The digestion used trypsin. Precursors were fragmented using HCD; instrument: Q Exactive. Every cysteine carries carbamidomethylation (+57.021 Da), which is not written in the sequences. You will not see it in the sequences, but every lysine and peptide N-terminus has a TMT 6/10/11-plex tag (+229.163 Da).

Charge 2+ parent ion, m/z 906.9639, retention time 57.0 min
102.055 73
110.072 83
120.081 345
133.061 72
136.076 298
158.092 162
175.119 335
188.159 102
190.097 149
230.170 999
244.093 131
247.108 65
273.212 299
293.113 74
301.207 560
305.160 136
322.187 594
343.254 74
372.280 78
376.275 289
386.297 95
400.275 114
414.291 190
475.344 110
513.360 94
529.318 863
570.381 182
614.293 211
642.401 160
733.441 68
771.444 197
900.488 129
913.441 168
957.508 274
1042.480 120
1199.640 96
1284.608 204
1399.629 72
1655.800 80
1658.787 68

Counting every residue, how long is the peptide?
Residues: 13.

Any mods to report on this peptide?
Reportable modification: yes; deamidation on N3.

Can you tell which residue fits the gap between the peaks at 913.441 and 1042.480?
A gap of 129.039 fits glutamate (E), residue mass 129.043.

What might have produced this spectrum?
ALN[+0.9840]LEEGIEYEFR (confidence 0.99)

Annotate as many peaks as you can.
whole tag 230.170
b_3 529.318
y_2 322.187
b_1 301.207
imm F 120.081
y_1 175.119
a_1 273.212
imm Y 136.076
b_7 957.508
y_4 614.293
y_10 1284.608
b_5 771.444
b_2 414.291
y_7 913.441
y_1-NH3 158.092
b_4 642.401
y_2-NH3 305.160
b_6 900.488
y_8 1042.480
b_9 1199.640
a_2 386.297
internal EY 293.113
imm E 102.055
y_11 1399.629

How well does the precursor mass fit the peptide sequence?
The m/z should be 906.9645 in theory, so the error is -0.7 ppm.

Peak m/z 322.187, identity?
The ion y_2 accounts for m/z 322.187: the last 2 residues (FR), charge 1+.

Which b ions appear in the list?
b1, b2, b3, b4, b5, b6, b7 and b9.